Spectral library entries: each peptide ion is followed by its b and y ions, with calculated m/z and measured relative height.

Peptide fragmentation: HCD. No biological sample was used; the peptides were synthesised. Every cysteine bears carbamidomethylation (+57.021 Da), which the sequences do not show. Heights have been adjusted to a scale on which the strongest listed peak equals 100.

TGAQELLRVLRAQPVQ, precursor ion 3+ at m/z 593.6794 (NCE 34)
1081.636[1][b10+] 910.547[3][y8+] 869.484[1][b8+] 839.492[100][y15++] 816.981[41][b15++] 811.478[63][y7+]
810.981[84][y14++] 775.462[72][y13++] 767.447[25][b14++] 718.920[91][b13++] 711.433[49][y12++] 698.394[3][y6+]
654.891[6][b12++] 646.912[20][y11++] 619.372[4][b11++] 600.299[1][b6+] 590.370[9][y10++] 541.322[1][b10++]
533.828[4][y9++] 487.215[2][b5+] 471.256[1][y4+] 435.246[1][b8++] 358.172[3][b4+] 343.198[13][y3+]
246.145[2][y2+] 230.114[13][b3+] 159.076[62][b2+] 147.076[55][y1+]

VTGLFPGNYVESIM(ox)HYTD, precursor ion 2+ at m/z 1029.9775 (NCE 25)
1858.832[1][y16+] 1688.726[13][y14+] 1541.658[100][y13+] 1444.605[8][y12+] 1387.583[3][y11+] 1273.541[5][y10+]
1264.621[1][b12+] 1177.589[2][b11+] 1110.477[10][y9+] 1048.546[2][b10+] 1011.409[11][y8+] 980.443[2][y17++]
963.459[2][b17++] 949.478[3][b9+] 929.919[3][y16++] 912.935[1][b16++] 882.366[12][y7+] 844.867[29][y14++]
831.403[1][b15++] 795.334[2][y6+] 786.414[2][b8+] 771.332[47][y13++] 682.250[7][y5+] 672.372[1][b7+]
615.350[2][b6+] 535.215[5][y4+] 518.297[30][b5+] 398.156[1][y3+] 371.229[24][b4+] 258.145[9][b3+]
235.092[1][y2+] 201.123[5][b2+]

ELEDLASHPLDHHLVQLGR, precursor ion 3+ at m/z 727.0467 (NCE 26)
1357.638[4][b12+] 1284.717[15][y11+] 1220.579[19][b11+] 969.003[13][y17++] 959.553[17][y8+] 904.482[19][y16++]
895.416[17][b8+] 846.968[16][y15++] 822.494[22][y7+] 804.394[5][b14++] 790.426[59][y14++] 754.908[48][y13++]
747.852[12][b13++] 711.392[29][y12++] 685.436[57][y6+] 679.323[4][b12++] 671.325[16][b6+] 642.862[83][y11++]
600.288[21][b5+] 572.352[45][y5+] 537.794[3][y9++] 487.203[27][b4+] 480.280[100][y8++] 473.283[19][y4+]
411.751[61][y7++] 372.177[13][b3+] 345.224[5][y3+] 243.134[59][b2+] 232.140[3][y2+] 175.119[10][y1+]

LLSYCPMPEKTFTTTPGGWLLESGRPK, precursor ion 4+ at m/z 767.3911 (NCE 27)
1296.706[29][y12+] 1215.628[17][y22++] 1199.653[6][y11+] 1101.581[21][y20++] 985.158[9][y26+++] 947.463[83][y25+++]
941.800[8][b25+++] 924.486[10][y17++] 918.452[16][y24+++] 899.531[16][y8+] 873.962[8][y16++] 864.098[33][y23+++]
810.754[46][y22+++] 800.428[32][y15++] 786.447[40][y7+] 778.403[7][y21+++] 749.904[16][y14++] 734.723[24][y20+++]
702.372[5][y19+++] 699.380[20][y13++] 673.363[36][y6+] 648.857[86][y12++] 637.301[8][b5+] 571.819[5][y10++]
544.320[24][y5+] 543.309[4][y9++] 457.288[7][y4+] 450.269[6][y8++] 400.267[3][y3+] 393.727[8][y7++]
337.185[5][y6++] 314.207[24][b3+] 244.166[15][y2+] 227.175[100][b2+] 153.101[3][y4+++] 147.113[7][y1+]

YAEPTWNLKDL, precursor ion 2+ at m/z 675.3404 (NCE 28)
1218.579[2][b10+] 1186.610[7][y10+] 1115.573[15][y9+] 1103.552[1][b9+] 986.531[84][y8+] 975.457[4][b8+]
889.478[6][y7+] 862.373[2][b7+] 788.430[9][y6+] 748.330[2][b6+] 609.793[3][b10++] 602.351[12][y5+]
562.251[2][b5+] 558.290[6][y9++] 493.769[37][y8++] 488.308[7][y4+] 461.203[1][b4+] 445.243[2][y7++]
394.719[1][y6++] 375.224[17][y3+] 364.150[41][b3+] 247.129[12][y2+] 235.108[100][b2+] 132.102[4][y1+]

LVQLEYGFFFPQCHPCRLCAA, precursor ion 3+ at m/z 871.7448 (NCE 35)
1516.661[12][y12+] 1369.592[82][y11+] 1272.539[10][y10+] 1144.481[23][y9+] 1015.945[2][y16++] 984.450[28][y8+]
934.413[3][y15++] 847.391[100][y7+] 832.368[4][y13++] 758.834[11][y12++] 750.339[7][y6+] 685.300[43][y11++]
636.773[2][y10++] 590.308[10][y5+] 583.345[2][b5+] 572.744[2][y9++] 492.729[3][y8++] 454.302[6][b4+]
424.199[2][y7++] 341.218[61][b3+] 321.123[2][y3+] 213.160[34][b2+] 161.092[2][y2+]

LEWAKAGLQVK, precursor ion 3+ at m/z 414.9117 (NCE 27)
869.488[1][b8+] 814.515[22][y8+] 756.404[2][b7+] 743.477[24][y7+] 615.382[41][y6+] 565.322[52][y10++]
544.345[20][y5+] 500.801[100][y9++] 500.250[1][b4+] 487.324[3][y4+] 429.213[2][b3+] 407.761[16][y8++]
374.240[3][y3+] 372.242[17][y7++] 308.195[1][y6++] 246.181[9][y2+] 244.166[1][y4++] 243.134[27][b2+]
147.113[11][y1+]

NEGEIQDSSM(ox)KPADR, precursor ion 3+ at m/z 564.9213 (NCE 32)
1150.516[12][y10+] 1022.457[27][y9+] 907.430[19][y8+] 820.398[11][y7+] 725.336[94][y13++] 696.825[8][y12++]
632.304[59][y11++] 586.331[17][y5+] 575.761[46][y10++] 511.732[27][y9++] 458.236[100][y4+] 454.219[32][y8++]
430.157[10][b4+] 410.703[3][y7++] 367.187[2][y6++] 361.183[3][y3+] 301.114[10][b3+] 244.093[63][b2+]
175.119[46][y1+]

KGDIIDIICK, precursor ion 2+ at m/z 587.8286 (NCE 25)
1046.555[100][y9+] 1028.544[29][b9+] 989.534[19][y8+] 874.507[25][y7+] 868.514[67][b8+] 761.423[39][y6+]
755.430[40][b7+] 648.339[35][y5+] 642.346[53][b6+] 533.312[47][y4+] 527.319[20][b5+] 434.761[3][b8++]
420.228[23][y3+] 414.235[15][b4+] 307.143[97][y2+] 301.151[21][b3+] 186.124[9][b2+]

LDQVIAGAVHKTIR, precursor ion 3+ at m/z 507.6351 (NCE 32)
1164.721[2][y11+] 1065.653[16][y10+] 952.569[43][y9+] 881.532[33][y8+] 824.510[6][y7+] 753.473[15][y6+]
704.407[26][y13++] 654.405[30][y5+] 646.893[11][y12++] 582.864[41][y11++] 569.329[1][b5+] 533.330[100][y10++]
517.346[18][y4+] 476.788[95][y9++] 456.245[10][b4+] 441.269[42][y8++] 412.759[5][y7++] 389.251[12][y3+]
377.240[6][y6++] 357.177[32][b3+] 327.706[13][y5++] 288.203[2][y2+] 229.118[23][b2+] 175.119[9][y1+]

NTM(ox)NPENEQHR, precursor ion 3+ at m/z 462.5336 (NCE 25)
909.417[21][y7+] 683.322[48][y5+] 636.275[32][y10++] 585.751[100][y9++] 569.279[10][y4+] 512.234[69][y8++]
455.212[90][y7++] 440.236[10][y3+] 312.178[11][y2+] 216.098[31][b2+] 175.119[9][y1+]

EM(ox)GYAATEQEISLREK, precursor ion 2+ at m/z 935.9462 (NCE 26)
1374.722[88][y12+] 1303.685[93][y11+] 1232.648[100][y10+] 1131.600[63][y9+] 1002.558[62][y8+] 874.499[23][y7+]
871.425[26][y15++] 862.893[22][b15++] 797.907[69][y14++] 745.457[26][y6+] 632.373[96][y5+] 568.207[18][b5+]
497.170[18][b4+] 432.257[21][y3+] 334.107[16][b3+] 277.085[20][b2+]

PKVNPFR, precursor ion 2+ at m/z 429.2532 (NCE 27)
760.446[21][y6+] 632.352[100][y5+] 533.283[37][y4+] 439.266[4][b4+] 419.240[16][y3+] 380.727[34][y6++]
342.197[7][b6++] 325.223[14][b3+] 226.155[31][b2+] 175.119[7][y1+]

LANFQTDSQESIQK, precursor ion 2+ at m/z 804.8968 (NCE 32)
1495.702[2][y13+] 1424.665[9][y12+] 1310.622[24][y11+] 1221.538[1][b11+] 1163.554[42][y10+] 1134.506[1][b10+]
1035.495[100][y9+] 1005.464[1][b9+] 934.448[41][y8+] 877.405[1][b8+] 819.421[38][y7+] 790.373[2][b7+]
748.355[1][y13++] 732.389[11][y6+] 712.836[1][y12++] 675.346[2][b6+] 655.815[2][y11++] 604.330[24][y5+]
582.281[2][y10++] 574.298[6][b5+] 475.287[47][y4+] 446.240[22][b4+] 388.255[17][y3+] 299.171[84][b3+]
275.171[30][y2+] 185.128[50][b2+] 147.113[16][y1+]